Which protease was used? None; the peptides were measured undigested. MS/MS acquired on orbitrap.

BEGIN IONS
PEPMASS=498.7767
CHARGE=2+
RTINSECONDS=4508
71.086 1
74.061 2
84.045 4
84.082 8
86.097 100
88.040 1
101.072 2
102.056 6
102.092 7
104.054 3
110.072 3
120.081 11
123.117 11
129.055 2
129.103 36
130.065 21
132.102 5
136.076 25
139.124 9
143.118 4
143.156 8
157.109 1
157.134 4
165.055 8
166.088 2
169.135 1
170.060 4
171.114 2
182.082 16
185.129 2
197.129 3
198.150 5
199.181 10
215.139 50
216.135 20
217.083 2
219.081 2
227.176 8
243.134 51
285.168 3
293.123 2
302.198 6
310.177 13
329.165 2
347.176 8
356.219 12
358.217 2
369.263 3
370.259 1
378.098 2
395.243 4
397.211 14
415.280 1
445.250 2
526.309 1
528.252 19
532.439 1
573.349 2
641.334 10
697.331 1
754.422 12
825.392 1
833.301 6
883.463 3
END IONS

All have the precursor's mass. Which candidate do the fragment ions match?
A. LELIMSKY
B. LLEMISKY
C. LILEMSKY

LELIMSKY, candidate A. The b and y ion matches total 9 for A, 7 for B and 6 for C.

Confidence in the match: 0.99
Annotated peaks:
- y1, 182.082
- y2, 310.177
- y3, 397.211
- y4, 528.252
- y5, 641.334
- y6, 754.422
- y7, 883.463
- b2, 243.134
- b3, 356.219
- a2, 215.139
- internal LI-CO, 199.181
- internal SK, 216.135
- internal MS, 219.081
- internal LI, 227.176
- internal MSK-H2O, 329.165
- internal MSK, 347.176
- internal LIM, 358.217
- internal LIMS, 445.250
- imm(E-H2O), 84.045
- imm(K-NH3), 84.082
- imm(L/I), 86.097
- imm(E), 102.056
- imm(M), 104.054
- imm(Y), 136.076